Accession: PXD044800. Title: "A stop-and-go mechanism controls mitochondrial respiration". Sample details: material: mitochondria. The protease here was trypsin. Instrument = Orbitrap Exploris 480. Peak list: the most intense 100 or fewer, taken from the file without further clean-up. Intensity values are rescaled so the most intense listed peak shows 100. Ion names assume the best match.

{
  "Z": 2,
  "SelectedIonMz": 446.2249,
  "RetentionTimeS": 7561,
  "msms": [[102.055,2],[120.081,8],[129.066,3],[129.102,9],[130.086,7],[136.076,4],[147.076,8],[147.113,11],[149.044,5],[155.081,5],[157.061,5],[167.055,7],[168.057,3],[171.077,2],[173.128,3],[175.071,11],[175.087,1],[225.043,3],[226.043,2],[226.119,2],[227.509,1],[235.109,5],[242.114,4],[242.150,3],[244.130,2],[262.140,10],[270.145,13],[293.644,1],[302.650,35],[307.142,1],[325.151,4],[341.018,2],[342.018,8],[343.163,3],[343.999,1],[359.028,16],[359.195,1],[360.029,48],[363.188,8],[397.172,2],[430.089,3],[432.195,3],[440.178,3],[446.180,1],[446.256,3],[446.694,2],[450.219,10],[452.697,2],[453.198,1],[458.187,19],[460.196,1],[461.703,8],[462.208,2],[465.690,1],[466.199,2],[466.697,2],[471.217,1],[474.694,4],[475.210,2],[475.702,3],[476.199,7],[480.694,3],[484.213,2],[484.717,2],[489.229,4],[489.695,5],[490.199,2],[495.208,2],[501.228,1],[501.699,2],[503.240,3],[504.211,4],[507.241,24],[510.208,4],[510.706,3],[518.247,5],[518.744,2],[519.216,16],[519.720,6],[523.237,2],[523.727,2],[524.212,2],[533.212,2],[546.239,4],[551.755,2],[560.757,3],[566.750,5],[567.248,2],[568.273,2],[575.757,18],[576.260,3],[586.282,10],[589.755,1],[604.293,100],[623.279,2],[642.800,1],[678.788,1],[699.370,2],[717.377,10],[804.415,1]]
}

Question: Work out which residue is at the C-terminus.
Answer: Lysine (K).

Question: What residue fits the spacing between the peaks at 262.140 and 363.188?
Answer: The difference is 101.048, which corresponds to threonine (T), residue mass 101.048.

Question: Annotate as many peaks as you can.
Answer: 129.102 [y1-H2O], 130.086 [y1-NH3], 147.076 [a2], 147.113 [y1], 155.081 [int PG], 157.061 [b2-H2O], 175.071 [b2], 242.114 [int PGS], 244.130 [y2-H2O], 262.140 [y2], 270.145 [b3-H2O], 293.644 [y6-H2O 2+], 302.650 [y6 2+], 343.163 [int PGST], 359.195 [y7 2+], 363.188 [y3], 450.219 [y4], 458.187 [int PGSTD], 489.229 [y5-H2O], 507.241 [y5], 586.282 [y6-H2O], 604.293 [y6], 699.370 [y7-H2O], 717.377 [y7], 804.415 [y8]

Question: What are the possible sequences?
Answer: SSLPGSTDK
ID confidence: 99%